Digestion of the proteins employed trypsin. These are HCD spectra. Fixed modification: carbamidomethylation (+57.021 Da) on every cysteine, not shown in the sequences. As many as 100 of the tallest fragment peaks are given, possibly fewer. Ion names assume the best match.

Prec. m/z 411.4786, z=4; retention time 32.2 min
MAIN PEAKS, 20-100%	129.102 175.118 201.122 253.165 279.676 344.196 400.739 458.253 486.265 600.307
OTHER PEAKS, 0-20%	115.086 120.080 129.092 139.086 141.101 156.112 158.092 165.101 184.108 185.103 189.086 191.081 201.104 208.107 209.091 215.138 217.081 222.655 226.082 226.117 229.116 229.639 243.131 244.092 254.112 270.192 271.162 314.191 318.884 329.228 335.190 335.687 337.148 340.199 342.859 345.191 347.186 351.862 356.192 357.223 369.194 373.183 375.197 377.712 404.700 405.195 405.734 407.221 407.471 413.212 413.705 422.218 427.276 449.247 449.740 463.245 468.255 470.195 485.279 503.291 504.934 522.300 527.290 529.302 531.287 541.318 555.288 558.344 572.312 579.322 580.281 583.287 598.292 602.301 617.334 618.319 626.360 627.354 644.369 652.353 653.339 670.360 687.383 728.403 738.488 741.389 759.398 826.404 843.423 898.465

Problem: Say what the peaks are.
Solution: y1 (175.12); y3++ (222.66); y4 (558.34); y4++ (279.68); y5 (687.38); y5++ (344.20); y6++ (400.74); y7++ (458.25); y8++ (522.30); y9++ (579.32); b2 (270.19); b3 (357.22); b4 (486.27); b5 (600.31); b6 (728.40); b7 (843.42); b7++ (422.22); y1-NH3 (158.09); y2-NH3 (314.19); y3-NH3 (427.28); y4-NH3 (541.32); y4-NH3++ (271.16); y5-NH3 (670.36); y5-H2O++ (335.19); y5-NH3++ (335.69); y7-NH3 (898.47); y7-H2O++ (449.25); y7-NH3++ (449.74); b2-NH3 (253.17); b3-NH3 (340.20); b4-H2O (468.26); b6-NH3++ (356.19); b7-NH3 (826.40); b7-H2O++ (413.21); b7-NH3++ (413.71); a3 (329.23); a5 (572.31); parent-NH3++++ (407.22); int SE-CO (189.09); int DI-CO (201.12); int IE-CO (215.14); int SE (217.08); int EN-H2O (226.08); int DI (229.12); int IE (243.13); int EN (244.09); int RSE (373.18); parent-NH3++++ isotope (407.47)

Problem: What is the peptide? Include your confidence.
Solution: {"LRSENKDIENLRR": "99%"}

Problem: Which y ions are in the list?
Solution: y1, y3, y4, y5, y6, y7, y8 and y9.

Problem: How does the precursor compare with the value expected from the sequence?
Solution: Taking 411.4800 as the calculated m/z, the error equals -3.5 ppm.

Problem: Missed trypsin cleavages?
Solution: Missed sites: 3, after R2, K6 and R12.